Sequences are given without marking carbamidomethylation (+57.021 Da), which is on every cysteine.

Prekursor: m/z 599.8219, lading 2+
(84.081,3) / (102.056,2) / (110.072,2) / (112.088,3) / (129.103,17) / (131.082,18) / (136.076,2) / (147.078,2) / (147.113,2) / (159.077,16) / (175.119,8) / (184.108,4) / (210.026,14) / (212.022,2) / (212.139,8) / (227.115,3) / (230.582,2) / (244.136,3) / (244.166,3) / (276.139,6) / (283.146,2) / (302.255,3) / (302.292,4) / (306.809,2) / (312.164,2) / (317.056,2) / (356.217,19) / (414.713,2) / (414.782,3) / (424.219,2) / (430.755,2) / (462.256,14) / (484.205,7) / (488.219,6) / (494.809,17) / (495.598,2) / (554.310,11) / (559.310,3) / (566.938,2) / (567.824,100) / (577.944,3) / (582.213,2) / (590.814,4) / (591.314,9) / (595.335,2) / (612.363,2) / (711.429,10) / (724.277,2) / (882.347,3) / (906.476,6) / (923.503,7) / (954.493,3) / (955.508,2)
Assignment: M[Oxidation]KPDVPRSPR, 90%
Formula: C50H87N17O15S
Theoretical neutral mass: 1197.6288 Da
Error: +0.4 ppm
Share of listed intensity explained: 55%
Protein match: Uncharacterized protein (Esi_0176_0063, D8LGT3)
Protein positions: 189-198
Fragment matches:
(84.081,3) "immonium K-NH3" / (102.056,2) "?" / (110.072,2) "?" / (112.088,3) "immonium R-NH3" / (129.103,17) "?" / (131.082,18) "?" / (136.076,2) "?" / (147.078,2) "?" / (147.113,2) "?" / (159.077,16) "?" / (175.119,8) "y1" / (184.108,4) "?" / (210.026,14) "?" / (212.022,2) "?" / (212.139,8) "b2-CH4SO" / (227.115,3) "?" / (230.582,2) "?" / (244.136,3) "?" / (244.166,3) "?" / (276.139,6) "b2" / (283.146,2) "?" / (302.255,3) "?" / (302.292,4) "?" / (306.809,2) "?" / (312.164,2) "?" / (317.056,2) "?" / (356.217,19) "y6++" / (414.713,2) "?" / (414.782,3) "?" / (424.219,2) "b4-CH4SO" / (430.755,2) "?" / (462.256,14) "y8++" / (484.205,7) "?" / (488.219,6) "b4" / (494.809,17) "?" / (495.598,2) "?" / (554.310,11) "?" / (559.310,3) "?" / (566.938,2) "?" / (567.824,100) "prec-CH4SO++" / (577.944,3) "?" / (582.213,2) "?" / (590.814,4) "prec-H2O++" / (591.314,9) "prec-NH3++" / (595.335,2) "y5-NH3" / (612.363,2) "y5" / (711.429,10) "y6" / (724.277,2) "?" / (882.347,3) "?" / (906.476,6) "y8-NH3" / (923.503,7) "y8" / (954.493,3) "?" / (955.508,2) "?"

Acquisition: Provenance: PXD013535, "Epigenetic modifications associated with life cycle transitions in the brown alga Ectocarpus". Source organism: Ectocarpus siliculosus. Sample conditions: strain: Ec32; material: histones from isolated nuclei; extract: acid-extracted histones, SDS-PAGE gel band, protease digest. Proteolysis was carried out with trypsin. Measured on Q Exactive HF-X (HCD).